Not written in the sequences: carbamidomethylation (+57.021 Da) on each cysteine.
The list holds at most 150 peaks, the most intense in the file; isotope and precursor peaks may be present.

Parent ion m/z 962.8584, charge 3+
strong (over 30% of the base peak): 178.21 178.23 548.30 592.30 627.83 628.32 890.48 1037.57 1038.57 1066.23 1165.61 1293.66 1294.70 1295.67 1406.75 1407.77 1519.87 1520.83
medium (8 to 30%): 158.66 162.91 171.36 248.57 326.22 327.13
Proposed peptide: AALSSQQQQQLALLLQQFQTLK(+114.04)MR - good, 90%
Modified residues: a diglycine remnant of ubiquitin on K22; Elemental formula: C125H212N38O38S; Precursor mass error: -0.4 ppm; Intensity explained: 42%; Backbone bonds with an ion: 7 of 23; Protein: GRB10-interacting GYF protein 2 (GIGYF2, Q6Y7W6); Organism: Homo sapiens; Observed mass: 2885.553 Da
Peak identities:
548.30 → y_3
890.48 → y_6
1037.57 → y_7
1038.57 → y_7 M+1
1165.61 → y_8
1293.66 → y_9
1406.75 → y_10
1519.87 → y_11

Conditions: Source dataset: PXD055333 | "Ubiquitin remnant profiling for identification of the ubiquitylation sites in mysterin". Source organism: Homo sapiens. Protease: trypsin. Data were collected with HCD fragmentation on Orbitrap Fusion Lumos.